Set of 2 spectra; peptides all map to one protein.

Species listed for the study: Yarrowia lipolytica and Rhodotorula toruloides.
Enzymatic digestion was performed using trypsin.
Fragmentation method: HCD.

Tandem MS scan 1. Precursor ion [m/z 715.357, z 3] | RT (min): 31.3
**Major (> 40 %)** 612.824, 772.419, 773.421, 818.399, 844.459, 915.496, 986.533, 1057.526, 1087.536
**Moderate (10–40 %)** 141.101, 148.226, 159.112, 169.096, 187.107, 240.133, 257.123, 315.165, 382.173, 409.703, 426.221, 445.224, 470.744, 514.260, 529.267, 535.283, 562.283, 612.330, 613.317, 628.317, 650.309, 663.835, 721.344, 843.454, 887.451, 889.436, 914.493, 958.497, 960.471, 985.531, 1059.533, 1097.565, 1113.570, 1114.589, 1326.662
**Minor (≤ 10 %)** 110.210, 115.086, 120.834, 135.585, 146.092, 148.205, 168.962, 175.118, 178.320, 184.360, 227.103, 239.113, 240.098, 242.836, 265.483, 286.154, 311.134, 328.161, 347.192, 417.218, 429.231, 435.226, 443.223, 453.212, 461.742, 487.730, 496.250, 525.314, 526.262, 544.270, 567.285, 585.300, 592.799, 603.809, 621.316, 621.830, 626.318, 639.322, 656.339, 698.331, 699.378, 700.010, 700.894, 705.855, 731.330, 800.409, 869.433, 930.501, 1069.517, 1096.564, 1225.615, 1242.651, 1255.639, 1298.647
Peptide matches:
1) SRLPASSTSAEPAAPADSVSSR	99%
Fragment annotation: y1 at 175.118, int(PAA) at 240.133, y8++ at 409.703, b9-H2O++ at 435.226, y9++ at 445.224, b10-H2O++ at 470.744, b5 at 525.314, y11++ at 529.267, y5 at 535.283, b11++ at 544.270, b12++ at 592.799, b13++ at 628.317, y6 at 650.309, b14++ at 663.835, b7 at 699.378, y7 at 721.344, y8 at 818.399, b9 at 887.451, y9 at 889.436, a10 at 930.501, b10 at 958.497, y10 at 960.471, y11 at 1057.526, b11-H2O at 1069.517, b11 at 1087.536, b14 at 1326.662

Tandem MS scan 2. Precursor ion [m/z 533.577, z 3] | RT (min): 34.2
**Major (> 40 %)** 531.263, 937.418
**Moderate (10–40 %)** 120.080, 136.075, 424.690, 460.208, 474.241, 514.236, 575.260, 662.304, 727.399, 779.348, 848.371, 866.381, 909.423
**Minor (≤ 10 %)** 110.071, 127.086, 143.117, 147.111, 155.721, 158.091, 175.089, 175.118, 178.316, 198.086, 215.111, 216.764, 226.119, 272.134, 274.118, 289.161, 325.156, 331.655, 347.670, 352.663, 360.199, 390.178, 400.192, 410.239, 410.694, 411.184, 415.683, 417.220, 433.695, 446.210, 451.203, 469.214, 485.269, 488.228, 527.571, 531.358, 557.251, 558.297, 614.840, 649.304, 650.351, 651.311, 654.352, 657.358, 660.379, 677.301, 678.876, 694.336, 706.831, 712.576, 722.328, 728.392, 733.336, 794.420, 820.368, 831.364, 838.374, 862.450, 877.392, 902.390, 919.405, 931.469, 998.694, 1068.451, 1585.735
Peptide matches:
1) RMAESFGSAMGGGAGGR	99%
Fragment annotation: imm F at 120.080, y1-NH3 at 158.091, y1 at 175.118, y2-NH3 at 215.111, y3-NH3 at 272.134, y3 at 289.161, y8++ at 331.655, b6-H2O++ at 352.663, y4 at 360.199, b7++ at 390.178, y5-NH3 at 400.192, y10++ at 410.694, y5 at 417.220, b8-H2O++ at 424.690, b8++ at 433.695, b9-H2O++ at 460.208, b9++ at 469.214, y6 at 474.241, b4 at 488.228, y7-NH3 at 514.236, precursor-H2O+++ at 527.571, y7 at 531.263, b5-H2O at 557.251, b5 at 575.260, y8 at 662.304, a6 at 694.336, b6 at 722.328, y9 at 733.336, b7 at 779.348, y10 at 820.368, b8-H2O at 848.371, b8 at 866.381, y11 at 877.392, a9 at 909.423, b9-H2O at 919.405, b9 at 937.418, b10 at 1068.451
Probable co-eluting peptide: RDQNYPGAIAIHHPNVAEK (4+, m/z 533.28): y1 at 147.111, y6 at 657.358, b5 at 677.301, y7 at 794.420, y8 at 931.469

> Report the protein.
BY PROTMAP: gi|472581914|gb|EMS19622.1| tetratricopeptide repeat containing protein [Rhodosporidium toruloides NP11] gi|647394959|emb|CDR36195.1| RHTO0S01e16336g1_1 [Rhodosporidium toruloides] (FGENESH: predicted gene_1.747, A0A0K3CCJ5, Rhodotorula toruloides).

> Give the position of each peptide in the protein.
SRLPASSTSAEPAAPADSVSSR (206-227), RMAESFGSAMGGGAGGR (315-331).

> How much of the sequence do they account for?
39 out of 345 residues (11%).